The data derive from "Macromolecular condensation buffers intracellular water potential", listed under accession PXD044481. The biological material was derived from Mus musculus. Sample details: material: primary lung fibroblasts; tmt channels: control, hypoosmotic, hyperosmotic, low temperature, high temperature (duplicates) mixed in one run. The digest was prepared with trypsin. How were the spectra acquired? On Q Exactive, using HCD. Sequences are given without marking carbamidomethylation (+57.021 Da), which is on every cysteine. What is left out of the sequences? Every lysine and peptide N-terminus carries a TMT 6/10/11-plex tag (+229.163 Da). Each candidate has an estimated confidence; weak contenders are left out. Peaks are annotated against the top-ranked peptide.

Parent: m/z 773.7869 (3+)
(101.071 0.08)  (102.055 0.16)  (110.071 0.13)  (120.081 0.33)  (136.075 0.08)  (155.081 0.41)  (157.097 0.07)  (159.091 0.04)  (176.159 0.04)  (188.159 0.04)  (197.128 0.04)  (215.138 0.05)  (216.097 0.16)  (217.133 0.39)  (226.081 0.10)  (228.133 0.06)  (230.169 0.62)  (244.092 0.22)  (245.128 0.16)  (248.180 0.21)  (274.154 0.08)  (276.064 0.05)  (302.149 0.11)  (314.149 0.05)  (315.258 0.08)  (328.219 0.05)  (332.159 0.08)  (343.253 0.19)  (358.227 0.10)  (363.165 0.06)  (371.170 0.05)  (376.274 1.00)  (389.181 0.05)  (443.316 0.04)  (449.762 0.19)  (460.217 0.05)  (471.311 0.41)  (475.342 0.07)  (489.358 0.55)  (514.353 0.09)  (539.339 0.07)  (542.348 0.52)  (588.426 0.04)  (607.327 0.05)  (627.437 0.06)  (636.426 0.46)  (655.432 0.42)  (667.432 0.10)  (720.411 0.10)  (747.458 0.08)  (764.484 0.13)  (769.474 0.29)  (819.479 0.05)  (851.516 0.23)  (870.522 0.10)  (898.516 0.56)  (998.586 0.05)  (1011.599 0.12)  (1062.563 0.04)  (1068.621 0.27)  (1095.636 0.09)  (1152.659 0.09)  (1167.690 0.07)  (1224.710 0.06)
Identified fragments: Imm-Q (101.07) | Imm-E (102.06) | Imm-F (120.08) | internal GP (155.08) | internal GV (157.10) | internal SQ (216.10) | internal PF-CO (217.13) | internal NE-H2O (226.08) | internal IN (228.13) | tag ion (230.17) | internal NE (244.09) | internal PF (245.13) | internal GPF (302.15) | internal PFS-H2O (314.15) | a1 (315.26) | internal PFS (332.16) | b1 (343.25) | internal FSQ (363.17) | y1 (376.27) | internal GPFS (389.18) | a2 (443.32) | internal PFSQ (460.22) | b2 (471.31) | y2 (489.36) | a3 (514.35) | b3 (542.35) | a4 (627.44) | y3 (636.43) | b4 (655.43) | y4-NH3 (747.46) | y4 (764.48) | b5 (769.47) | y5 (851.52) | a6 (870.52) | b6 (898.52) | y6 (998.59) | b7 (1011.60) | b8 (1068.62) | y7 (1095.64) | y8 (1152.66) | b9 (1167.69) | b10 (1224.71)
Proposed sequence: IQAINEIGVGPFSQFIK 99%
Modified residues: only the fixed ones; Chemical formula: C103[13C]8H177N23[15N]2O28; Bond coverage: 16 of 16; Protein match: Fibronectin type III domain-containing protein 3B (Fndc3b, Q6NWW9); Protein positions: 938-954; Taxon: Mus musculus; Order taken from the database: none